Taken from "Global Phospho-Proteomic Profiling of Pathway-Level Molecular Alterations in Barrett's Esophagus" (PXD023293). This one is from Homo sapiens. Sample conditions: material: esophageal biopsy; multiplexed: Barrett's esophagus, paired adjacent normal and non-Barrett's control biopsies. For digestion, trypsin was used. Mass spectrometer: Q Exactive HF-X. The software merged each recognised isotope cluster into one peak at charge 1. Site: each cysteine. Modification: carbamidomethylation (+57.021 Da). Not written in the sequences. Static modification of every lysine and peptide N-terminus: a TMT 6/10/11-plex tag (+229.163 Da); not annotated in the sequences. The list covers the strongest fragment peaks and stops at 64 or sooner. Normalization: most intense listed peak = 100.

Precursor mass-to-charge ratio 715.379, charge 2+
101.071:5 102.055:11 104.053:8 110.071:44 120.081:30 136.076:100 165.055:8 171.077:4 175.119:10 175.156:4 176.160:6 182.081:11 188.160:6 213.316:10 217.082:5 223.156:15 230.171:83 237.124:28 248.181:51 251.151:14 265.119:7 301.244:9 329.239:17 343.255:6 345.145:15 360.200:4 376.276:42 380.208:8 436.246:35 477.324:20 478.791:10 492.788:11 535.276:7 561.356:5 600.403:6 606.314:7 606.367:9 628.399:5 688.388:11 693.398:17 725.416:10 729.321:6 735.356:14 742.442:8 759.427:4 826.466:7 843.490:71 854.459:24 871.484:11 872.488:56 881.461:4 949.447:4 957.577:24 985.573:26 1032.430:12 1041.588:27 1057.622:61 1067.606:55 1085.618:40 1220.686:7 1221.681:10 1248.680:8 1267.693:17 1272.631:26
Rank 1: LRENELTYY, 99%
Modifications: only the fixed ones | Chemical formula: C62[13C]4H101N14[15N]O20 | Calculated monoisotopic mass: 1428.7452 Da | Intensity explained: 48% | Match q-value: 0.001 | Source protein: CD59 glycoprotein (CD59, P13987) | Location: 79-87 | Observed mass: 1428.743 Da | Specificity: one end was not made by the enzyme | Order taken from the database: R2-E3
Fragment ions: {"immonium E": 102.055, "immonium Y": 136.076, "y1+": 182.081, "whole tag": 230.171, "b1+": 343.255, "y2+": 345.145, "b5++": 436.246, "b6++": 492.788, "a3+": 600.403, "b3+": 628.399, "b4-NH3+": 725.416, "b4+": 742.442, "a5+": 843.490, "b5-NH3+": 854.459, "b5+": 871.484, "a7+": 1057.622, "b7-H2O+": 1067.606, "b7+": 1085.618, "a8+": 1220.686, "a8+ 13C": 1221.681, "b8+": 1248.680}